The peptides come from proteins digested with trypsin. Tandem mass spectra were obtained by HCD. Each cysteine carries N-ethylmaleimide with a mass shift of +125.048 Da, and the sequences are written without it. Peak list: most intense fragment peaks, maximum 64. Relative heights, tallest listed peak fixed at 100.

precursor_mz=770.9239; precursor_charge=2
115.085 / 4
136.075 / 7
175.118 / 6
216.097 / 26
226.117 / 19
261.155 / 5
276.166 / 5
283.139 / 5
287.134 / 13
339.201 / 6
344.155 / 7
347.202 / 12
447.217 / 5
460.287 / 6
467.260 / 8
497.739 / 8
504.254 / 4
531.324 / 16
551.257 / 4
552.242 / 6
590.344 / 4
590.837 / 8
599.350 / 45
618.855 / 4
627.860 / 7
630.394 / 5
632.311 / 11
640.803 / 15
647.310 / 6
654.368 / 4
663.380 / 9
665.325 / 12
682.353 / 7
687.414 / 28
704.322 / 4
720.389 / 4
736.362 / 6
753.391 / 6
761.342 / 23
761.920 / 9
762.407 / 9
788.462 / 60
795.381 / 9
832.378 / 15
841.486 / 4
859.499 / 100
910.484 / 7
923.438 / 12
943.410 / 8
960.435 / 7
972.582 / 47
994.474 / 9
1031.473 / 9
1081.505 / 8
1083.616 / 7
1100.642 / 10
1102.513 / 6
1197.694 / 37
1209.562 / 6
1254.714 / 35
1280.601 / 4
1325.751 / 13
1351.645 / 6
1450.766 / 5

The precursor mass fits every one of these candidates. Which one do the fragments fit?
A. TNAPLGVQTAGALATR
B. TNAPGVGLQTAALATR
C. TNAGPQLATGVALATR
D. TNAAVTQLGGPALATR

Option C, TNAGPQLATGVALATR.

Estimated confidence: 99%
Ion assignments: 175.118 y1; 216.097 b2; 226.117 internal PQ; 276.166 y2; 283.139 internal GPQ; 287.134 b3; 339.201 internal PQL; 344.155 b4; 347.202 y3; 460.287 y4; 531.324 y5; 551.257 b6-H2O; 552.242 b6-NH3; 590.344 y12-H2O 2+; 590.837 y12-NH3 2+; 599.350 y12 2+; 618.855 y13-H2O 2+; 627.860 y13 2+; 630.394 y6; 654.368 y14-H2O 2+; 663.380 y14 2+; 665.325 b7-NH3; 682.353 b7; 687.414 y7; 736.362 b8-NH3; 753.391 b8; 761.920 parent-H2O 2+; 762.407 parent-NH3 2+; 788.462 y8; 841.486 y9-H2O; 859.499 y9; 972.582 y10; 1083.616 y11-NH3; 1100.642 y11; 1197.694 y12; 1254.714 y13; 1325.751 y14